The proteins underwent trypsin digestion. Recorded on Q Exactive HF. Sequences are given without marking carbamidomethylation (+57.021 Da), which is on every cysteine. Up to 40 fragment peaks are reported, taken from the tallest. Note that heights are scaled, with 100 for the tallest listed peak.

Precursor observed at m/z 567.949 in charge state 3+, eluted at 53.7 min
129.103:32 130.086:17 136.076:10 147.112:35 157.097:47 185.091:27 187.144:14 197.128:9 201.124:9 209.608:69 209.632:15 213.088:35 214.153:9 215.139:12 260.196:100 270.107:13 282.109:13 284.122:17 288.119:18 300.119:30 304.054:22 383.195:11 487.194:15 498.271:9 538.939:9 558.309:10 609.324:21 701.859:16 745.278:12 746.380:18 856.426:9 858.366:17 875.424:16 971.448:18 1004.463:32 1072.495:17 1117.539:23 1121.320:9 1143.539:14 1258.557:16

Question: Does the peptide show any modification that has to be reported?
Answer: Nope.

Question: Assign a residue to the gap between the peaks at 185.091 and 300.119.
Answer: Here the gap is 115.028, a match for aspartate (D) with its residue mass of 115.027.

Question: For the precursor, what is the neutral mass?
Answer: The m/z less the proton mass (1.00728), all multiplied by 3, is 1700.825 Da.

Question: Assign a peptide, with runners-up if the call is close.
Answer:
1. SPDATLLEEHYADLK | 99%

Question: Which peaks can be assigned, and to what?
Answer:
* 260.196 = y2
* 157.097 = a2
* 147.112 = y1
* 213.088 = int PD
* 129.103 = y1-H2O
* 1004.463 = y8
* 300.119 = b3
* 185.091 = b2
* 1117.539 = y9
* 609.324 = y5
* 288.119 = int DAT
* 746.380 = y6
* 130.086 = y1-NH3
* 284.122 = int PDA
* 875.424 = y7
* 701.859 = y12++
* 487.194 = int HYAD
* 187.144 = int TL-CO
* 282.109 = b3-H2O
* 270.107 = int DAT-H2O
* 215.139 = int TL
* 136.076 = immonium Y
* 538.939 = y14+++
* 197.128 = int TL-H2O